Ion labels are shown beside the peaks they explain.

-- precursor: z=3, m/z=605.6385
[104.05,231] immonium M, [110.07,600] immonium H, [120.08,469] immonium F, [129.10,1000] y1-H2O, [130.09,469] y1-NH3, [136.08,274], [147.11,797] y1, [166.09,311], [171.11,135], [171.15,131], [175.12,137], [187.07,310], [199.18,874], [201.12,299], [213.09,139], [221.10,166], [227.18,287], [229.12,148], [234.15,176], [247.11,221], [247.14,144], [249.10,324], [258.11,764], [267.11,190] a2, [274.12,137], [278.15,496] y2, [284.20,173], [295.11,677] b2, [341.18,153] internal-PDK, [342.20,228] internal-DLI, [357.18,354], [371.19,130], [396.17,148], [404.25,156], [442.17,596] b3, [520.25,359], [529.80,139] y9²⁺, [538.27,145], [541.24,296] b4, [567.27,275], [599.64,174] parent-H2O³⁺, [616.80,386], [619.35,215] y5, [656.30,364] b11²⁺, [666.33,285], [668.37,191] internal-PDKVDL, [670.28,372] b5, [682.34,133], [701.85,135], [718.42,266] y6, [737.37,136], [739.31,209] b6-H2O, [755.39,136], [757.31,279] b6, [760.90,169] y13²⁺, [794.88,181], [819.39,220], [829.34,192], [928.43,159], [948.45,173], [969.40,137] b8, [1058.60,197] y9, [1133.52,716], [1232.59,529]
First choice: (+27.99)-EHFVESPDKVDLIMK
Chance of being right: 75%

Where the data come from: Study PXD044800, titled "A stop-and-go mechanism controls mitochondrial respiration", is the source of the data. The sample was obtained from Saccharomyces cerevisiae. Conditions of this sample: material: mitochondria. The peptides result from digestion with trypsin. Acquisition was done on Orbitrap Exploris 480.